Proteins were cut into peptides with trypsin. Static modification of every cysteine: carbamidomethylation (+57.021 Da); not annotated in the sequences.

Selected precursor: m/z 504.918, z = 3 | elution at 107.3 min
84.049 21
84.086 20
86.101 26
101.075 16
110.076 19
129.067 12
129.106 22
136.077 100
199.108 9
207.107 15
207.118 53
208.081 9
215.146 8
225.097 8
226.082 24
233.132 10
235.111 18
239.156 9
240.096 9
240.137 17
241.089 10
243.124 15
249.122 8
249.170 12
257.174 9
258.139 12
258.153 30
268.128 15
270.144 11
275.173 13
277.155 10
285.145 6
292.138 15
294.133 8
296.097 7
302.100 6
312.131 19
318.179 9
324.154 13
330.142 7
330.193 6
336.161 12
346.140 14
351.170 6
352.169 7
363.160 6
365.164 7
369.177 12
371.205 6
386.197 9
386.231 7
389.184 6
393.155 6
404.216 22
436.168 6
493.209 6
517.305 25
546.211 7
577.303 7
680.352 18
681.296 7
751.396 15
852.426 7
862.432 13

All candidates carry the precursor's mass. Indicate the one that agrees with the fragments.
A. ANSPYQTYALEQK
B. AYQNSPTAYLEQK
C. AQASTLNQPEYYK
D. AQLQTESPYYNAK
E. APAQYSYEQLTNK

B, AYQNSPTAYLEQK.

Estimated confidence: 99%
Labelled peaks: 136.077 is imm Y, 235.111 is b2, 270.144 is internal PTA, 275.173 is y2, 312.131 is internal QNS-H2O, 330.142 is internal QNS, 346.140 is b3-NH3, 363.160 is b3, 386.197 is y3-H2O, 404.216 is y3, 493.209 is internal YQNS, 517.305 is y4, 680.352 is y5, 751.396 is y6